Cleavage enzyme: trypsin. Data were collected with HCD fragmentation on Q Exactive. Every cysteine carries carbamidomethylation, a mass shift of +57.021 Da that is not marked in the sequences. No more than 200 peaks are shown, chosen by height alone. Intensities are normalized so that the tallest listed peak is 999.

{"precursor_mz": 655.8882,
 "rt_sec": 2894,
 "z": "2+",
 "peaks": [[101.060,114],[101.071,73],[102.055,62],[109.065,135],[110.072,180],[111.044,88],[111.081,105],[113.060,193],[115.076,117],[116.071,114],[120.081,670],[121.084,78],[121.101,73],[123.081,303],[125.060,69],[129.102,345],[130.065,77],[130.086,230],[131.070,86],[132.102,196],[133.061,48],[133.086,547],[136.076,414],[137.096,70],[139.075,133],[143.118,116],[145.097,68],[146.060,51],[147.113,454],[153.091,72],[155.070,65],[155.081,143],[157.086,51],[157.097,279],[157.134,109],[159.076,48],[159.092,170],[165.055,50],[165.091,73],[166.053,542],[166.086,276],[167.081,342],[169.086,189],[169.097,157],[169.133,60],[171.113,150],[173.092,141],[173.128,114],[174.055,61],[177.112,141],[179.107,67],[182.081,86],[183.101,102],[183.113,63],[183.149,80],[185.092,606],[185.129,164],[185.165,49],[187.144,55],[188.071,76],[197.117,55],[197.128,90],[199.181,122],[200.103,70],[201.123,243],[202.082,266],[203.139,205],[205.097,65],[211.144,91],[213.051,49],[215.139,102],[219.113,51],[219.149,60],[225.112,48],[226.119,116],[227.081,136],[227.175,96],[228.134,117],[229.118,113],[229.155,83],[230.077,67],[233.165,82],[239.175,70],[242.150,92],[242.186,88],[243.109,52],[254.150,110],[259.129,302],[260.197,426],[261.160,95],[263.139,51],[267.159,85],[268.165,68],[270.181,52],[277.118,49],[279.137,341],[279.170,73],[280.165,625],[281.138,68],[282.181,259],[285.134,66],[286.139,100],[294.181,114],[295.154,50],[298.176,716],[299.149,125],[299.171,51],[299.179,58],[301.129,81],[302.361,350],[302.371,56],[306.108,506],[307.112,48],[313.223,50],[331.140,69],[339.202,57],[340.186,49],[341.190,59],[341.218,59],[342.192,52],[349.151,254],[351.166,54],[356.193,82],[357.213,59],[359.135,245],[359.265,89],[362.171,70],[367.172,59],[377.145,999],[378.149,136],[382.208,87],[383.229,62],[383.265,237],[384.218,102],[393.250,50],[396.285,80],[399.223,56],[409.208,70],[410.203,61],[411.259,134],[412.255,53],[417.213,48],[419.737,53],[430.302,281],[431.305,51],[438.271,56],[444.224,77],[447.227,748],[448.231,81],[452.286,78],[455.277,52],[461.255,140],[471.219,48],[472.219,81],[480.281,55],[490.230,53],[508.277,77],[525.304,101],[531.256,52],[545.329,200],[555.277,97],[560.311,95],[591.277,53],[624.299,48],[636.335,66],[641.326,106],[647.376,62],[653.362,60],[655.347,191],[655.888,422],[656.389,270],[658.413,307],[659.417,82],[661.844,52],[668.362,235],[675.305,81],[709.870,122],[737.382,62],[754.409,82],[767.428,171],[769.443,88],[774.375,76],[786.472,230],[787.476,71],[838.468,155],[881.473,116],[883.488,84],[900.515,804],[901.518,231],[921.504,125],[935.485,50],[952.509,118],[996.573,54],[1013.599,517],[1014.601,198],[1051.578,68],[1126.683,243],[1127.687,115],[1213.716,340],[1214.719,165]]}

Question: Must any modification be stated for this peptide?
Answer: Nope.

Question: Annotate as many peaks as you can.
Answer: 147.113 y1 +K, 260.197 y2 +L, 359.265 y3 +V, 430.302 y4 +A, 545.329 y5 +D, 658.413 y6 +L, 786.472 y7 +Q, 900.515 y8 +N, 1013.599 y9 +L, 1126.683 y10 +L, 1213.716 y11 +S, 185.092 b2 +PS, 298.176 b3 +L, 411.259 b4 +L, 525.304 b5 +N, 653.362 b6 +Q, 881.473 b8 +LD, 952.509 b9 +A, 1051.578 b10 +V, 129.102 y1-H2O, 130.086 y1-NH3, 242.186 y2-H2O, 769.443 y7-NH3, 883.488 y8-NH3, 996.573 y9-NH3, 167.081 b2-H2O, 280.165 b3-H2O, 393.250 b4-H2O, 508.277 b5-NH3, 636.335 b6-NH3, 935.485 b9-NH3, 157.097 a2, 270.181 a3, 383.265 a4, 647.376 precursor-NH3 2+, 655.888 precursor 2+, 286.139 int. DAV, 341.218 int. LLN, 356.193 int. LNQ, 399.223 int. LDAV, 471.219 int. NQLD, 101.071 Imm-Q, 299.179 b3 13C, 431.305 y4 13C, 656.389 precursor 2+ 13C, 659.417 y6 13C, 787.476 y7 13C, 901.518 y8 13C, 1014.601 y9 13C, 1127.687 y10 13C, 1214.719 y11 13C

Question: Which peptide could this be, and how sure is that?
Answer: PSLLNQLDAVLK
How sure: 99%
Other contenders: none close

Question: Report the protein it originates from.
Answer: MCE family protein (I8Y58_001054, A0AAN5KQ56), residues 138 to 149; the same sequence is also encoded elsewhere (other genes: 4).

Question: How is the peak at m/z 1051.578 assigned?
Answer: What appears at m/z 1051.578 is b10, namely the first 10 residues (PSLLNQLDAV), charge 1+.